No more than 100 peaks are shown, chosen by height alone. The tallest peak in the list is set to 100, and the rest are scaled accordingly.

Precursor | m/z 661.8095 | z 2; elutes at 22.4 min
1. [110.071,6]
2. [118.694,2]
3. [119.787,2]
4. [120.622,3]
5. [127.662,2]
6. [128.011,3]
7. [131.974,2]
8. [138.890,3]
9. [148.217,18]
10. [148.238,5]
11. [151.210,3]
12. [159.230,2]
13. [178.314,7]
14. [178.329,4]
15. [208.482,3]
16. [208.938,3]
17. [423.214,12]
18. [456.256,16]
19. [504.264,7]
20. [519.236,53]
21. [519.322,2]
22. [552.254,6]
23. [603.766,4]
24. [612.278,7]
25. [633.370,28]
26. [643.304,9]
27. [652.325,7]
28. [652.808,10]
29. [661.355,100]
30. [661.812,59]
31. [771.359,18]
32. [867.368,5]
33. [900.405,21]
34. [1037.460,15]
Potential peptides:
* VWHEGEEPPSR - high
Modified residues: none
Molecular formula: C58H83N17O19
Calculated mass: 1321.6051 Da
Error: -0.5 ppm
Bonds covered: 5 of 10
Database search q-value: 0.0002
Order taken from the database: G5-E7, P8-R11
Fragment ions: immonium H 110.071, b(3)+ 423.214, y(4)+ 456.256, y(9)++ 519.236, b(4)+ 552.254, y(10)-NH3++ 603.766, y(10)++ 612.278, precursor-H2O++ 652.808, precursor++ 661.812, y(7)+ 771.359, b(7)+ 867.368, y(8)+ 900.405, y(9)+ 1037.460

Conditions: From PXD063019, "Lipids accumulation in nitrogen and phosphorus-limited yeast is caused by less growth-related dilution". Species listed for the study: Yarrowia lipolytica and Rhodotorula toruloides. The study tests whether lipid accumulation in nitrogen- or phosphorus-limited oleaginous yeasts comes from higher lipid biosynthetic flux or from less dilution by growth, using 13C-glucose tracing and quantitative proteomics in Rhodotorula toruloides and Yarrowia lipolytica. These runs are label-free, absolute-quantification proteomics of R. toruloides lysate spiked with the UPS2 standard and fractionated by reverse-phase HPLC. Experimental condition: strain: IFO0880; material: cells; method: label-free data-dependent acquisition, Orbitrap Fusion Lumos. Peptides were produced with trypsin as the protease. Fragmentation was done with HCD.